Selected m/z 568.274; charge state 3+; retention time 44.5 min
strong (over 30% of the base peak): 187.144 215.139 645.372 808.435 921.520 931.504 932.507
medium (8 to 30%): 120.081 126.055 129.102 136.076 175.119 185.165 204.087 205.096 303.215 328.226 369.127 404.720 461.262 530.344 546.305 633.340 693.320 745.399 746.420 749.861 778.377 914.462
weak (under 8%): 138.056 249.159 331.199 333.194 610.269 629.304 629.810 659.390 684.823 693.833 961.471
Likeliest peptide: FGLESHAHTIQIC(+119.00)K
How sure: 0.40
Not ruled out: none close
Neutral mass: 1701.800 Da
Fragment assignments: 369.127 -> y2, 610.269 -> y4, 961.471 -> y7, 693.320 -> y11^2, 749.861 -> y12^2, 778.377 -> y13^2, 205.096 -> b2, 129.102 -> y1-18, 120.081 -> immonium F

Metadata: Source species: Homo sapiens. The peptides come from proteins digested with trypsin. Instrument and fragmentation method: Orbitrap Eclipse, HCD.